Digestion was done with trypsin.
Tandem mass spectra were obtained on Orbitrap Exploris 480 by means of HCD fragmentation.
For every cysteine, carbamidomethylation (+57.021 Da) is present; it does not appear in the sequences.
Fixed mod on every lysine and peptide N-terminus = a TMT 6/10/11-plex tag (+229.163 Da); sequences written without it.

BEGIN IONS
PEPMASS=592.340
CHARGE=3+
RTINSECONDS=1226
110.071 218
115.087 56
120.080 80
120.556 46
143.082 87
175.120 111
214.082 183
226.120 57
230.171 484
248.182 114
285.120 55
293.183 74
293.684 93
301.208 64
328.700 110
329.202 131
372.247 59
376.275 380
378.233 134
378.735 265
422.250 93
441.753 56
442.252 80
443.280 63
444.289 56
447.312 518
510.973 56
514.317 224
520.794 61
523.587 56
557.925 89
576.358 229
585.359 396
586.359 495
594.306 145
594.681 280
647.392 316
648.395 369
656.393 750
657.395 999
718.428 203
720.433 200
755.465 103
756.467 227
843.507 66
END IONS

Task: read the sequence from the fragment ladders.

Precursor at m/z 592.340 and 3+, hence neutral mass 1773.998 Da.

y series, read from the C-terminus, beginning at water plus a proton (19.018):
y1 376.275: +357.257 = K(+229.16)
y2 447.312: +71.037 = A
y3 576.358: +129.046 = E
y4 647.392: +71.034 = A
y5 718.428: +71.036 = A
Last y ion to MH+: 1056.58 = an unassigned stretch

Stepping through the b ions from the N-terminus, beginning from a proton (1.007):
b1 301.208: +300.201 = A with the terminal +229.16
b2 372.247: +71.039 = A
b3 443.280: +71.033 = A
b4 514.317: +71.037 = A
b5 585.359: +71.042 = A
b6 656.393: +71.034 = A
b7 755.465: +99.072 = V

Between the cleavages of b 755.465 and y 718.428, by the precursor mass: 302.12 = an unassigned stretch

The steps fix AAAAAAV[gap 302.12]AAEAK, where a mass stands for residues that they leave open.

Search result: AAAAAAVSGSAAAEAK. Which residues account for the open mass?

The gap of 302.12 is SGSA, calculated 302.123.
Peptide mass: 1773.999 Da (calculated).

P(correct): 99%
Peak assignments: whole tag (230.171), b1 (301.208), b2 (372.247), y1 (376.275), b3 (443.280), y2 (447.312), b4 (514.317), y3 (576.358), b5 (585.359), y4 (647.392), b6 (656.393), y5 (718.428), b7 (755.465)